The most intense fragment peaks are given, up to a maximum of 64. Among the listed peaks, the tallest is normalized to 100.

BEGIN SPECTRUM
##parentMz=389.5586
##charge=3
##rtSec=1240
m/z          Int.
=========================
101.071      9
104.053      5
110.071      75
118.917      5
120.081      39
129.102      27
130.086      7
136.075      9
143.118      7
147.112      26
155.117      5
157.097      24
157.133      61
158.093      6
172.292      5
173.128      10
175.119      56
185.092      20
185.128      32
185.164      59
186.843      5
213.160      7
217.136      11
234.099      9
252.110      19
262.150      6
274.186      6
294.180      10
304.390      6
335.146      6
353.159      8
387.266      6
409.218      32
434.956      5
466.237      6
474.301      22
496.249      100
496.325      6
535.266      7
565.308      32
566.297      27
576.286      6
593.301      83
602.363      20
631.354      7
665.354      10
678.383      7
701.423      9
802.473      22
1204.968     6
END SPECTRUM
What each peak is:
175.119  y1
274.186  y2
387.266  y3
474.301  y4
602.363  y5
701.423  y6
802.473  y7
466.237  b5
565.308  b6
158.093  y1-NH3
143.118  a2
252.110  internal-GGH
101.071  imm Q
110.071  imm H
Peptide candidates:
1. IGGHTVQSIVR: 99%
Formula: C50H87N17O15; Theoretical neutral mass: 1165.6568 Da; Precursor mass error: -2.4 ppm; Intensity explained: 30%; Bond coverage: 7 of 10; Protein match: Uncharacterized protein (PCOR1329_LOCUS52353, A0ABN9UWD4); Residues: 54-64; Order not shown by the fragments: I1-H4

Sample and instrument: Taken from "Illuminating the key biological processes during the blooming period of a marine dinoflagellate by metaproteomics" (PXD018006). The sample under study is from Prorocentrum donghaiense. Sample conditions: material: cells (field phytoplankton); setting: coastal sea, dinoflagellate bloom area; extract: tryptic peptides, high-pH reversed-phase fraction. Peptides were produced with trypsin as the protease. Fragmentation was carried out by HCD, with Q Exactive HF as the instrument.